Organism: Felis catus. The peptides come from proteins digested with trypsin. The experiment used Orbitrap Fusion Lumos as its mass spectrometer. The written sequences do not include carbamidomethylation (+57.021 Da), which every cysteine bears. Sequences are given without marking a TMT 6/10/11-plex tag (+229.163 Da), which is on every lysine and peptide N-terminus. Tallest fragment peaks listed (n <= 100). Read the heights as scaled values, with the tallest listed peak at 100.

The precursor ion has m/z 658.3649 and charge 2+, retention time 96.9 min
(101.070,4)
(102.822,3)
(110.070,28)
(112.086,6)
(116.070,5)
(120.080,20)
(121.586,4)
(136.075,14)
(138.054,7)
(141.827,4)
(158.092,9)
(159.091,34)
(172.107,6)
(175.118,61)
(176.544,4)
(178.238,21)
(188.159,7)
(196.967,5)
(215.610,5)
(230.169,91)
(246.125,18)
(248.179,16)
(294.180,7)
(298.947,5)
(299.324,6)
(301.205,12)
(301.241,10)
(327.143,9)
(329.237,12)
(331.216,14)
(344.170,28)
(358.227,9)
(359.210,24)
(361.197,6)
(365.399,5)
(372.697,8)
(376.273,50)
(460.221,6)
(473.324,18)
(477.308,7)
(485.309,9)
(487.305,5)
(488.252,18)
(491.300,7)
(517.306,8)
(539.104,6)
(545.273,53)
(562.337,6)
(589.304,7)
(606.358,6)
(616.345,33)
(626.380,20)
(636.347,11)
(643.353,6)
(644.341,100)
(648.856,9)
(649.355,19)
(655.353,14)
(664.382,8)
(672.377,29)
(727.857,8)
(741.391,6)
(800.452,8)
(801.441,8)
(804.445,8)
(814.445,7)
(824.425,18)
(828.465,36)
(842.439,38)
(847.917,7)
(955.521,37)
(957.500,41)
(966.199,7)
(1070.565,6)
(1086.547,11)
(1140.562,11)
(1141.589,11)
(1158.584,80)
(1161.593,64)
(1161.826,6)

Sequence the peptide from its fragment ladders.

From precursor m/z 658.3649 and charge 2+, the neutral mass comes to 1314.715 Da.

The y ions, taken from the C-terminus, build up from water plus a proton (19.018):
y1 175.118: +156.100 = R
y2 361.197: +186.079 = W
y 672.377: +311.180 = unidentified residues
y 828.465: +156.088 = a gap consistent with R, or G + V
y 957.500: +129.035 = E
Subtract the last y ion from the whole peptide (MH+): 358.22 = E with the terminal +229.16

The b ions, taken from the N-terminus, build up from a proton (1.007):
b1 359.210: +358.203 = E with the terminal +229.16
b2 488.252: +129.042 = E
b3 545.273: +57.021 = G
b4 644.341: +99.068 = V
b5 741.391: +97.050 = P
b6 842.439: +101.048 = T
b7 955.521: +113.082 = L/I
Last b -> MH+ - H2O (whole peptide): 342.19 = a gap consistent with R + W

The matched sequence, EEGVPTLWR, has a theoretical mass of 1314.713 Da. Telling L from I takes more than these masses.

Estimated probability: 99%
Peak labels: 644.341 -> b4; 230.169 -> whole tag; 175.118 -> y1; 545.273 -> b3; 957.500 -> y8; 842.439 -> b6; 955.521 -> b7; 828.465 -> y7; 159.091 -> imm W; 616.345 -> a4; 672.377 -> y5; 344.170 -> y2-NH3; 359.210 -> b1; 649.355 -> precursor-H2O 2+; 488.252 -> b2; 824.425 -> b6-H2O; 655.353 -> y5-NH3; 331.216 -> a1; 158.092 -> y1-NH3; 814.445 -> a6; 741.391 -> b5; 112.086 -> imm R-NH3; 361.197 -> y2